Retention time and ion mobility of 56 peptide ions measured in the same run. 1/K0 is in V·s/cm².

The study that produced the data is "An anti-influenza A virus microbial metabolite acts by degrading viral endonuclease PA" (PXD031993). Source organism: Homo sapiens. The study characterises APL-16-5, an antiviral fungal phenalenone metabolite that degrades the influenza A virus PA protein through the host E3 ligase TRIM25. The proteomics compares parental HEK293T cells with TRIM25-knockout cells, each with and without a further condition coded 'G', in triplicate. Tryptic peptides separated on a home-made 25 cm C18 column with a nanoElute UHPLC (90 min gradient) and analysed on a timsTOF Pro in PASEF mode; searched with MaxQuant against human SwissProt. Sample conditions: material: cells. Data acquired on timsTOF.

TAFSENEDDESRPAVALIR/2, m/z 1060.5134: 40.9 min, 1/K0 1.242
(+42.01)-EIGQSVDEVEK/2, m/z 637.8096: 19.4 min, 1/K0 0.941
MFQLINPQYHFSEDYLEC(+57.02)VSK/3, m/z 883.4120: 72.8 min, 1/K0 0.989
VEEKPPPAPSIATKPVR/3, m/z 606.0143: 20.4 min, 1/K0 0.964
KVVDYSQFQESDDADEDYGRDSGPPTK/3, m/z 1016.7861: 29.2 min, 1/K0 1.046
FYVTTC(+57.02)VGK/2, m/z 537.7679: 30.5 min, 1/K0 0.881
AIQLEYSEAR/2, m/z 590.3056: 29.8 min, 1/K0 0.925
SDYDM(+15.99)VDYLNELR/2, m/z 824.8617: 55.0 min, 1/K0 1.052
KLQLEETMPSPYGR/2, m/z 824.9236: 38.4 min, 1/K0 1.087
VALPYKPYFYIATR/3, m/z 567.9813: 60.2 min, 1/K0 0.858
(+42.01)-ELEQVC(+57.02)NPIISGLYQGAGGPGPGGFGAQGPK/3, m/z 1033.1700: 81.3 min, 1/K0 1.062
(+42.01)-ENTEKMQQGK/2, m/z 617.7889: 7.3 min, 1/K0 0.915
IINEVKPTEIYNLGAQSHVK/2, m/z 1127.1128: 41.3 min, 1/K0 1.284
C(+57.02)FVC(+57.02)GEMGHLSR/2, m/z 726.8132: 29.1 min, 1/K0 1.022
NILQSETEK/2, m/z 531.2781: 17.0 min, 1/K0 0.883
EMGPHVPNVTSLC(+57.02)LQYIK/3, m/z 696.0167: 62.3 min, 1/K0 0.913
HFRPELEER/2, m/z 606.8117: 11.7 min, 1/K0 0.927
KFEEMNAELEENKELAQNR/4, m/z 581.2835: 30.2 min, 1/K0 0.847
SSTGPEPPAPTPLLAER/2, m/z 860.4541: 45.6 min, 1/K0 1.097
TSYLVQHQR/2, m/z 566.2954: 9.1 min, 1/K0 0.912
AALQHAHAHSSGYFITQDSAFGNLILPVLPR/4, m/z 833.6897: 74.6 min, 1/K0 0.926
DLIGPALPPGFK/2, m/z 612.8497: 64.3 min, 1/K0 0.920
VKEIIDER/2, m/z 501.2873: 11.6 min, 1/K0 0.868
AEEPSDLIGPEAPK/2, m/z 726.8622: 36.1 min, 1/K0 1.029
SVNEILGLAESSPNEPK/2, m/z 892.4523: 55.1 min, 1/K0 1.105
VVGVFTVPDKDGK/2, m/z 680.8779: 33.1 min, 1/K0 1.040
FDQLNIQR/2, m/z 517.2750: 28.6 min, 1/K0 0.863
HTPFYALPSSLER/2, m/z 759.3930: 47.3 min, 1/K0 1.027
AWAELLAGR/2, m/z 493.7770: 52.1 min, 1/K0 0.834
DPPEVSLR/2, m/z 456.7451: 25.5 min, 1/K0 0.827
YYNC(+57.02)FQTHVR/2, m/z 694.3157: 19.6 min, 1/K0 0.983
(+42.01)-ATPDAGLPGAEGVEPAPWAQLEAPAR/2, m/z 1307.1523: 80.4 min, 1/K0 1.309
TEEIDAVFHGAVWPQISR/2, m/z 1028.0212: 68.0 min, 1/K0 1.232
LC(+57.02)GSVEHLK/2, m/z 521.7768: 10.7 min, 1/K0 0.902
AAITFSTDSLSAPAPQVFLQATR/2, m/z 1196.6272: 77.8 min, 1/K0 1.297
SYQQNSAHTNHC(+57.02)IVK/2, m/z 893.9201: 7.1 min, 1/K0 1.130
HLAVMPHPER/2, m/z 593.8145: 12.4 min, 1/K0 0.933
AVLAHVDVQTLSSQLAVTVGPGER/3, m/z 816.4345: 67.0 min, 1/K0 0.966
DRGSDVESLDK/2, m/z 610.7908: 10.3 min, 1/K0 0.910
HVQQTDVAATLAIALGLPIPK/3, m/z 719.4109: 85.3 min, 1/K0 0.880
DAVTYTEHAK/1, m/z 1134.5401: 8.5 min, 1/K0 1.026
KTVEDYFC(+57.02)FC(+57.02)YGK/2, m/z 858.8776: 52.7 min, 1/K0 1.082
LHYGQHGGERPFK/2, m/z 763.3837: 7.6 min, 1/K0 1.032
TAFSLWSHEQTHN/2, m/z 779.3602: 37.7 min, 1/K0 1.044
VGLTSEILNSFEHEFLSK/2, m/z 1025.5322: 85.7 min, 1/K0 1.291
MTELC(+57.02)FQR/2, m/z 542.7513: 32.6 min, 1/K0 0.882
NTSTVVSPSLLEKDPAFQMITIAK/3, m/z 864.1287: 75.3 min, 1/K0 1.001
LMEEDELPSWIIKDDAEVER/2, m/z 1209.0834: 67.5 min, 1/K0 1.284
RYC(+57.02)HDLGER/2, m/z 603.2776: 7.0 min, 1/K0 0.927
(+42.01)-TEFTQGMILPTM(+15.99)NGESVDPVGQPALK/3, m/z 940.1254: 59.7 min, 1/K0 1.007
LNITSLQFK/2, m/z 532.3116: 53.0 min, 1/K0 0.857
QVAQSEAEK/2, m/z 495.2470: 6.7 min, 1/K0 0.846
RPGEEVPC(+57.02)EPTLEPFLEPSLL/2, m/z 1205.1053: 84.2 min, 1/K0 1.290
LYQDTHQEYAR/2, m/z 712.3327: 9.5 min, 1/K0 1.024
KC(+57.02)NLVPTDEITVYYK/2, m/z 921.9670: 47.2 min, 1/K0 1.152
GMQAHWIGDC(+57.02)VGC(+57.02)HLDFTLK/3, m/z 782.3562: 60.1 min, 1/K0 0.941